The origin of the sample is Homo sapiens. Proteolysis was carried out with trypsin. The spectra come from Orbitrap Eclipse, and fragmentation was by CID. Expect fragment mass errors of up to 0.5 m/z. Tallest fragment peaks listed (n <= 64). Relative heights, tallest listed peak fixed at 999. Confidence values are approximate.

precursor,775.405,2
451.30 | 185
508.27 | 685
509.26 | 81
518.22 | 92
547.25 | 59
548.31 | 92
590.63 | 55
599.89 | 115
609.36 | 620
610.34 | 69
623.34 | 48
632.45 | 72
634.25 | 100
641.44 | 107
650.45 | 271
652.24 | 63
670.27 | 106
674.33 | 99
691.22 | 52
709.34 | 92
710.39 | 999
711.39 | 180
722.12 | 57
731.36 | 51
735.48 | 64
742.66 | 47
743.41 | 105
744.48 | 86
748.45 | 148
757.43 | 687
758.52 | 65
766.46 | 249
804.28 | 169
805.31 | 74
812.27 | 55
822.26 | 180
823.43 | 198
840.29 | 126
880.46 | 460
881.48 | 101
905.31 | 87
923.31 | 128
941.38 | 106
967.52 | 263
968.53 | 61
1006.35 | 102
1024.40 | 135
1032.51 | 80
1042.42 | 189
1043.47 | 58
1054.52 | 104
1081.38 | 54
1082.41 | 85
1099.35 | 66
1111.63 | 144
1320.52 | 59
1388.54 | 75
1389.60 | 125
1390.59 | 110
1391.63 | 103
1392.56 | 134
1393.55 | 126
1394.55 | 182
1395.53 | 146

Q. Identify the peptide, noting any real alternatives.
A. YSTSGSSGLTTGK[TMTpro], very strong

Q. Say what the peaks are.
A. 710.39: y4 | 508.27: y2 | 609.36: y3 | 880.46: y6 | 650.45: y11^2 | 967.52: y7 | 766.46: precursor-H2O^2 | 823.43: y5 | 1042.42: b11 | 451.30: y1 | 822.26: b9-H2O | 711.39: y4 isotope | 1111.63: y9 | 1024.40: b11-H2O | 923.31: b10-H2O | 840.29: b9 | 599.89: y10^2 | 941.38: b10 | 670.27: b7 | 1054.52: y8 | 881.48: y6 isotope | 509.26: y2 isotope | 610.34: y3 isotope | 1099.35: b12 | 652.24: b7-H2O | 968.53: y7 isotope | 547.25: y9-H2O^2 | 1043.47: b11 isotope | 812.27: a9 | 1081.38: b12-H2O

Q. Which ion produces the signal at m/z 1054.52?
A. m/z 1054.52 is identified as y8, representing the last 8 residues (SSGLTTGK), charge 1+.

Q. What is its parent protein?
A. MICOS complex subunit MIC60 (IMMT, Q16891), residues 33 to 45.